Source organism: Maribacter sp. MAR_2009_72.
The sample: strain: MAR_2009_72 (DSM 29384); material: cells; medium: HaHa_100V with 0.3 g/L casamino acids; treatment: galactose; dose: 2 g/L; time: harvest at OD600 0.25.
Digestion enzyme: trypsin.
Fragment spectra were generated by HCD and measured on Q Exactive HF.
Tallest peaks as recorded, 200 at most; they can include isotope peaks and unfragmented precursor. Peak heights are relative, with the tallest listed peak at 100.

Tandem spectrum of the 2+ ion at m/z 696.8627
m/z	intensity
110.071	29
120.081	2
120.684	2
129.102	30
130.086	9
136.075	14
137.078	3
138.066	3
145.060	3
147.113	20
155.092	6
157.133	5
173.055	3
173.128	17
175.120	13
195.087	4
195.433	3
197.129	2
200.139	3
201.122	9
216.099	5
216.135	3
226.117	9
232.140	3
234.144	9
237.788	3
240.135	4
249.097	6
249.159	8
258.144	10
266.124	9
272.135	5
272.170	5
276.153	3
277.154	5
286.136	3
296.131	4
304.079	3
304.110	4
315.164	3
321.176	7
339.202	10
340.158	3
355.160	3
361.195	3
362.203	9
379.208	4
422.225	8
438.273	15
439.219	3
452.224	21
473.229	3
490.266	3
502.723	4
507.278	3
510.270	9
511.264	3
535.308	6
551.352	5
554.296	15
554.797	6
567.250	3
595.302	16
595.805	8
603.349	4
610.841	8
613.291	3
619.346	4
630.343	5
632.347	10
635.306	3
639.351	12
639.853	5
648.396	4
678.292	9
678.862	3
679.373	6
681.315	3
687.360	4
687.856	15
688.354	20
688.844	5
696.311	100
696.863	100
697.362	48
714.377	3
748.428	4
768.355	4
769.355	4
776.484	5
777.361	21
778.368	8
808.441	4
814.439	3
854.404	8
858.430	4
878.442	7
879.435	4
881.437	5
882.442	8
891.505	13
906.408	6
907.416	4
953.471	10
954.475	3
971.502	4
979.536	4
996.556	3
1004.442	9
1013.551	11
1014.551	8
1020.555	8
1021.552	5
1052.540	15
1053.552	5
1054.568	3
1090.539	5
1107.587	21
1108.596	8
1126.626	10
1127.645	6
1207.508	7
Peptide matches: {"N(deam)GISEDKIITSSK": "secure, 99%"}
PTMs: deamidation on N1
Precursor mass error: -2.5 ppm
Bond coverage: 12 of 12
Observed mass: 1391.711 Da
Peak annotations: 147.113 -> y1, 234.144 -> y2, 321.176 -> y3, 422.225 -> y4, 535.308 -> y5, 648.396 -> y6, 776.484 -> y7, 891.505 -> y8, 1020.555 -> y9, 1107.587 -> y10, 554.296 -> y10^2, 610.841 -> y11^2, 639.351 -> y12^2, 173.055 -> b2, 286.136 -> b3, 858.430 -> b8, 971.502 -> b9, 129.102 -> y1-H2O, 130.086 -> y1-NH3, 216.135 -> y2-H2O, 630.343 -> y12-H2O^2, 355.160 -> b4-H2O, 145.060 -> a2, 258.144 -> a3, 687.856 -> prec-H2O^2, 688.354 -> prec-NH3^2, 696.863 -> prec^2, 554.797 -> y10^2 isotope, 639.853 -> y12^2 isotope, 697.362 -> prec^2 isotope, 1021.552 -> y9 isotope, 1108.596 -> y10 isotope